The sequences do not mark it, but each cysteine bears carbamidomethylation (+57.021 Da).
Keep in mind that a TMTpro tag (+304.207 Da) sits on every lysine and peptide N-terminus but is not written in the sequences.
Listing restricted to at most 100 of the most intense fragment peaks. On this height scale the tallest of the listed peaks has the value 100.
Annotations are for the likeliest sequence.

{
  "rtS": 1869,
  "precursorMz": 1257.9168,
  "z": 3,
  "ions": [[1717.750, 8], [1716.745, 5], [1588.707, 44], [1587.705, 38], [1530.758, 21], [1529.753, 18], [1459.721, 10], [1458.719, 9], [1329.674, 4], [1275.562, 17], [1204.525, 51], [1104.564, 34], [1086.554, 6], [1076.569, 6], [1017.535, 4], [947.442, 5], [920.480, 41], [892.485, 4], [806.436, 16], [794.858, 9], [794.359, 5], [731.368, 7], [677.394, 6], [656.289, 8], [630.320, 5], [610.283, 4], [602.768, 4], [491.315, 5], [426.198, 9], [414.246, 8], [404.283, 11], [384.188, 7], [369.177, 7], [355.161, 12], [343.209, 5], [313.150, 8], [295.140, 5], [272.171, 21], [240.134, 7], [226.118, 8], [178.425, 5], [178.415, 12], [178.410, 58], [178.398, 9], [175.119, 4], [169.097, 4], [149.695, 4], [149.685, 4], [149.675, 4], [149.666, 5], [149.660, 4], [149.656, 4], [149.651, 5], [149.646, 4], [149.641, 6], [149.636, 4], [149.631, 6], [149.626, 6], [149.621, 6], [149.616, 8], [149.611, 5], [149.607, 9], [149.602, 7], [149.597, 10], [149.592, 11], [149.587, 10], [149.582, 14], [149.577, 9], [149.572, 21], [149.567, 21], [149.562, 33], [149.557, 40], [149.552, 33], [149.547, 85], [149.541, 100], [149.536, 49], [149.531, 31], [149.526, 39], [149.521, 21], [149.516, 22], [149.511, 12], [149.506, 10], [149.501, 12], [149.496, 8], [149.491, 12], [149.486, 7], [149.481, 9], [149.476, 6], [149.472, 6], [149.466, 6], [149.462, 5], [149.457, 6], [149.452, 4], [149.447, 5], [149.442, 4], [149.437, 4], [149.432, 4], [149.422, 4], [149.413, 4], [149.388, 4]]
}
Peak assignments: 175.119 y1, 272.171 y2, 343.209 y3, 414.246 y4, 630.320 y6, 731.368 y7, 947.442 y9, 1204.525 y11, 602.768 y11 2+, 1275.562 y12, 1587.705 y15, 794.359 y15 2+, 1716.745 y16, 404.283 b1, 491.315 b2, 677.394 b3, 806.436 b4, 920.480 b5, 1017.535 b6, 1104.564 b7, 1329.674 b9, 1458.719 b10, 1529.753 b11, 1086.554 b7-H2O, 892.485 a5, 1076.569 a7, 240.134 internal-APA, 295.140 internal-SPQ-H2O, 313.150 internal-SPQ, 355.161 internal-PQE, 369.177 internal-EAPA, 384.188 internal-PSQA, 426.198 internal-PQEA, 610.283 internal-PSPQEA, 794.858 y15 2+ isotope, 1459.721 b10 isotope, 1530.758 b11 isotope, 1588.707 y15 isotope, 1717.750 y16 isotope
What it could be:
1. VSWENPSPQEAPAAESAEPSQAPCSETSEAAPR (99%)
PTMs: only the fixed ones; Chemical formula: C152[13C]7H244N42[15N]2O60S; Precursor mass error: -0.1 ppm; Cleavages seen: 21 of 32; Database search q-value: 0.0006; Protein: Pleckstrin homology domain-containing family O member 2 (PLEKHO2, Q8TD55); Organism: Homo sapiens; Neutral mass: 3770.729 Da; Order taken from the database: P8-Q9, P12-A17, P19-Q21, P23-C24, S25-E26, S28-E29

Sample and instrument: Sample from Homo sapiens. Enzyme: trypsin. Instrument: Orbitrap Fusion Lumos, HCD.